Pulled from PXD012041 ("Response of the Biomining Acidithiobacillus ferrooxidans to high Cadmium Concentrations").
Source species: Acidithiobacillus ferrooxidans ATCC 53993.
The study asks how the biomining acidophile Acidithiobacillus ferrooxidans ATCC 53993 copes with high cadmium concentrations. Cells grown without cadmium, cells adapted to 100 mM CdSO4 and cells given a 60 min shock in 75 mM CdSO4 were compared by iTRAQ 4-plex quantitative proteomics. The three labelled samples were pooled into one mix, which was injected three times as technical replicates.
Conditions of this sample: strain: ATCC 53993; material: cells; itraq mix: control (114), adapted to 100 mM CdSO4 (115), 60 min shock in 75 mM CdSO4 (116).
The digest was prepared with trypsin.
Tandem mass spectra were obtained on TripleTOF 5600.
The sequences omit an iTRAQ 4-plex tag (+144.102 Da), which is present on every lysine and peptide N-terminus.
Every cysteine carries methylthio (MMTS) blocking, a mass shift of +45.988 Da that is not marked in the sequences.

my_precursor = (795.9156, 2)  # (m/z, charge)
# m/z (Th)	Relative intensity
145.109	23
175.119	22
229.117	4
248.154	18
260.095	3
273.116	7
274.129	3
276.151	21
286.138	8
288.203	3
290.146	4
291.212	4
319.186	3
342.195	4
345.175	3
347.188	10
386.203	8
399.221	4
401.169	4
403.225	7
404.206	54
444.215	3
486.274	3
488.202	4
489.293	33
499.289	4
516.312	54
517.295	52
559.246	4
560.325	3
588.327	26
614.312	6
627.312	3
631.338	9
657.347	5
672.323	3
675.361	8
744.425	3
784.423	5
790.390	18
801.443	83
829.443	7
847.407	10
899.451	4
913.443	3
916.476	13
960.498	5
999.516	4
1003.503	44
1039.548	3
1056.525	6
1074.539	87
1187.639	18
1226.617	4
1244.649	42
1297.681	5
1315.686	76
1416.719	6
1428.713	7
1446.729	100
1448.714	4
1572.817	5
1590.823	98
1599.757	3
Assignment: MAGLASDGLDLLDR - 99%
Backbone bonds with an ion: 13 of 13
Source protein: DUF1641 domain-containing protein (DN052_09355, A0A2W1K283)
Order not shown by the fragments: none
Fragment matches: 145.109 is tag ion, 175.119 is y1+, 229.117 is int LD, 248.154 is a1+, 273.116 is y2-NH3+, 276.151 is b1+, 286.138 is int DGL, 290.146 is y2+, 319.186 is a2+, 347.188 is b2+, 386.203 is b3-H2O+, 399.221 is int GLDL, 401.169 is int DGLD, 403.225 is y3+, 404.206 is b3+, 489.293 is a4+, 499.289 is b4-H2O+, 516.312 is y4+, 517.295 is b4+, 588.327 is b5+, 614.312 is y5-NH3+, 631.338 is y5+, 657.347 is b6-H2O+, 675.361 is b6+, 744.425 is y6+, 784.423 is y7-NH3+, 790.390 is b7+, 801.443 is y7+, 847.407 is b8+, 899.451 is y8-NH3+, 916.476 is y8+, 960.498 is b9+, 1003.503 is y9+, 1056.525 is y10-H2O+, 1074.539 is y10+, 1187.639 is y11+, 1226.617 is y12-H2O+, 1244.649 is y12+, 1297.681 is y13-H2O+, 1315.686 is y13+, 1416.719 is b13+, 1590.823 is precursor+